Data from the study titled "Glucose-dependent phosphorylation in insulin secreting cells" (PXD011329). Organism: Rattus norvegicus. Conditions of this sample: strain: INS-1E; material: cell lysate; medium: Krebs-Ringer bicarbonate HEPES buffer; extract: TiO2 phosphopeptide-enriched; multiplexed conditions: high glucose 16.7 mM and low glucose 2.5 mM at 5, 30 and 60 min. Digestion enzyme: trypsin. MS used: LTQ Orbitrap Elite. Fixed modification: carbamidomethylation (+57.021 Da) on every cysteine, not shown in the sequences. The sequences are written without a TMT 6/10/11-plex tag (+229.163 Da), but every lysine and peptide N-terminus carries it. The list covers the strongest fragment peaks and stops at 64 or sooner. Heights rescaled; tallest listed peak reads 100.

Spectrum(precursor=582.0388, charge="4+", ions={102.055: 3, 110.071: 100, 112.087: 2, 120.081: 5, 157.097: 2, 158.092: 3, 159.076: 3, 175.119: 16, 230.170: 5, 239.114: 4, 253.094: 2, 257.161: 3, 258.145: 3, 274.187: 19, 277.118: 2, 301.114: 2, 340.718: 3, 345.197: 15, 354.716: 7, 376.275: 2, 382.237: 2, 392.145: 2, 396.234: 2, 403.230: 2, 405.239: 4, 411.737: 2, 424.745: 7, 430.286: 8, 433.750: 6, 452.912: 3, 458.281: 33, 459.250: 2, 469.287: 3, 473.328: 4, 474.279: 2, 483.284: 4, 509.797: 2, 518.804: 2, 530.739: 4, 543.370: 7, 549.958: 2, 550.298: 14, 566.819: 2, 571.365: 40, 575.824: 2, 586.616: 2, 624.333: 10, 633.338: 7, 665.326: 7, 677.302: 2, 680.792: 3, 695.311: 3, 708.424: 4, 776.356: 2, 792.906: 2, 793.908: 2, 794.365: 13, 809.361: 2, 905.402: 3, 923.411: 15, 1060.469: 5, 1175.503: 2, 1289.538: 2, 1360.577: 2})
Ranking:
* DLIHTGVANDHEEDFEVR (99%)
Formula: C97[13C]4H154N27[15N]O35
Theoretical neutral mass: 2324.1236 Da
Mass error: +1.1 ppm
Organism: Rattus norvegicus
Residues the ladder does not order: none
Assignments:
- 102.06: imm. E
- 110.07: imm. H
- 112.09: imm. R-NH3
- 120.08: imm. F
- 157.10: internal GV
- 158.09: y1-NH3
- 159.08: internal TG
- 175.12: y1
- 230.17: intact tag
- 239.11: internal HT
- 253.09: internal DH
- 257.16: y2-NH3
- 258.15: internal TGV
- 274.19: y2
- 277.12: internal FE
- 301.11: internal AND
- 345.20: b1
- 354.72: b4²⁺
- 392.15: internal EDF
- 396.23: b5-H2O²⁺
- 403.23: y3
- 405.24: b5²⁺
- 424.75: b6-H2O²⁺
- 430.29: a2
- 433.75: b6²⁺
- 458.28: b2
- 474.28: b7-H2O²⁺
- 483.28: b7²⁺
- 509.80: b8-H2O²⁺
- 518.80: b8²⁺
- 530.74: y8²⁺
- 543.37: a3
- 550.30: y4
- 566.82: b9-H2O²⁺
- 571.37: b3
- 575.82: b9²⁺
- 624.33: b10-H2O²⁺
- 633.34: b10²⁺
- 665.33: y5
- 680.79: y11²⁺
- 708.42: b4
- 776.36: y6-H2O
- 794.37: y6
- 809.36: y14²⁺
- 905.40: y7-H2O
- 923.41: y7
- 1060.47: y8
- 1175.50: y9
- 1289.54: y10
- 1360.58: y11